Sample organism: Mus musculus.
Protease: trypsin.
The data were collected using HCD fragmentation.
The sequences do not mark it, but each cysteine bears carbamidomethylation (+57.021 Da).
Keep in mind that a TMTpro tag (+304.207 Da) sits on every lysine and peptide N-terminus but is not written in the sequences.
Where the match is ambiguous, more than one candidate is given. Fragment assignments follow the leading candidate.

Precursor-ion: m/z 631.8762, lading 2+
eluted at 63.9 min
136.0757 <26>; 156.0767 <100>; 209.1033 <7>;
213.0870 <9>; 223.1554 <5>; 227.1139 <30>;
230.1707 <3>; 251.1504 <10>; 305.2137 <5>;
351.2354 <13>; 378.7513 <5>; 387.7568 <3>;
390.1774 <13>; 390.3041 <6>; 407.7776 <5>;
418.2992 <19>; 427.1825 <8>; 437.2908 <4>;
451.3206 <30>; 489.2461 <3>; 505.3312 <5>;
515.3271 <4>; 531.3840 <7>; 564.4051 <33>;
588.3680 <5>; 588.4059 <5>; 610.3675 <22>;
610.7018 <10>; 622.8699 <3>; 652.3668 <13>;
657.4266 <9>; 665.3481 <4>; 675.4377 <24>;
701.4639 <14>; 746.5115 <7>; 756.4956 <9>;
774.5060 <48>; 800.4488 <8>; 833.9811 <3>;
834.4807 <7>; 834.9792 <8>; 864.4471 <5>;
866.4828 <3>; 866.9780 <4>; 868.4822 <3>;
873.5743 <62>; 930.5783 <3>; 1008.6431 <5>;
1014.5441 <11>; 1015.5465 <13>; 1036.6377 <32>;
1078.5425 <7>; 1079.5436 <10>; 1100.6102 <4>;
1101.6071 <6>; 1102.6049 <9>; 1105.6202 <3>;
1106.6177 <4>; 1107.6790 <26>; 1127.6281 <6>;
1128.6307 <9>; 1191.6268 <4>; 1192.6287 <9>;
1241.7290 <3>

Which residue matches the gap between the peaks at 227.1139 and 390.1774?
Spacing 163.0635 -> tyrosine (Y), residue mass 163.0633.

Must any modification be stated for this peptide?
Modifications to report: none.

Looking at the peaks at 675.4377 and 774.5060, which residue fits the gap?
A gap of 99.0683 fits valine (V), residue mass 99.0684.

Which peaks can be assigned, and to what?
m/z 156.0767: y1 +H
m/z 227.1139: y2 +A
m/z 390.1774: y3 +Y
m/z 489.2461: y4 +V
m/z 418.2992: b1 +L
m/z 531.3840: b2 +L
m/z 588.4059: b3 +G
m/z 675.4377: b4 +S
m/z 774.5060: b5 +V
m/z 873.5743: b6 +V
m/z 1036.6377: b7 +Y
m/z 1107.6790: b8 +A
m/z 209.1033: y2-18
m/z 657.4266: b4-18
m/z 756.4956: b5-18
m/z 390.3041: a1
m/z 746.5115: a5
m/z 1008.6431: a7
m/z 622.8699: prec-18^2
m/z 136.0757: Imm-Y
m/z 305.2137: whole tag

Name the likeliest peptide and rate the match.
LLGSVVYAH, secure

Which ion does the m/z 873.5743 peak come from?
The peak at m/z 873.5743 is assigned to b6, which represents the first 6 residues (LLGSVV), charge 1+.